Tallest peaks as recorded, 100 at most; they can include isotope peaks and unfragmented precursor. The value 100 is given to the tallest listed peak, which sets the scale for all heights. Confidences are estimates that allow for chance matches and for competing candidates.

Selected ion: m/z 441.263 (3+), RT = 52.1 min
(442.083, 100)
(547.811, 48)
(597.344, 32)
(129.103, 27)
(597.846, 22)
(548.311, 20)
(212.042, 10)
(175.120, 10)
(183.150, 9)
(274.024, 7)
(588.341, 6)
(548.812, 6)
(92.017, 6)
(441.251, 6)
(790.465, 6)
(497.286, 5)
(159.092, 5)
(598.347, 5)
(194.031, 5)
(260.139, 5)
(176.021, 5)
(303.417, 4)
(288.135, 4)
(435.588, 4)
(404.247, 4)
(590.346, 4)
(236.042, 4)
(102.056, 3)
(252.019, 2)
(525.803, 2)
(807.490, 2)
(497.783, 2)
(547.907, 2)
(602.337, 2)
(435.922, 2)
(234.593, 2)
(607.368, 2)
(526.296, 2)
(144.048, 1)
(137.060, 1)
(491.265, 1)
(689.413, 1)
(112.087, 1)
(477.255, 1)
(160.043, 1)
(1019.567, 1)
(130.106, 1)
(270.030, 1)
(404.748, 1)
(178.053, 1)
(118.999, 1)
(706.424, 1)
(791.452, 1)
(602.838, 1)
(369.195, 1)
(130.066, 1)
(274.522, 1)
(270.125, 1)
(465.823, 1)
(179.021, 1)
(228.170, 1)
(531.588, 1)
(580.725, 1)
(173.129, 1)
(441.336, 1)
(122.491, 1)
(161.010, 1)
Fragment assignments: 175.120 (y1 +R); 607.368 (y4 +LYR); 807.490 (y6 +TV); 404.247 (y6 2+); 497.286 (y7 2+ +W); 547.811 (y8 2+ +T); 597.344 (y9 2+ +V); 228.170 (b2 +KV); 477.255 (y3-NH3); 590.346 (y4-NH3); 689.413 (y5-NH3); 790.465 (y6-NH3); 588.341 (y9-H2O 2+); 435.588 (p-NH3 3+); 260.139 (int(TW-CO)); 270.125 (int(TW-H2O)); 288.135 (int(TW)); 112.087 (imm R-NH3); 159.092 (imm W); 404.748 (y6 2+ M+1); 435.922 (p-NH3 3+ M+1); 497.783 (y7 2+ M+1); 548.311 (y8 2+ M+1); 548.812 (y8 2+ M+2); 597.846 (y9 2+ M+1); 598.347 (y9 2+ M+2)
Suggested sequence: KVTWTVLYRR - 0.99
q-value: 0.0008 | From protein: Large ribosomal subunit protein eL24 (Dvir\GJ18129, B4M8I6) | Location: 48-57 | Order not shown by the fragments: T5-V6, L7-R9

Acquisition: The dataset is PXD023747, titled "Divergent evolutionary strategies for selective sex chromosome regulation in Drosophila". Material from Drosophila virilis was analysed. Conditions of this sample: treatment: FLAG pull-down of MSL2vir-FLAG; extract: anti-FLAG affinity purification, on-bead tryptic digest. Digestion protease: trypsin. The mass spectrometer used was Q Exactive HF, with HCD as the fragmentation method.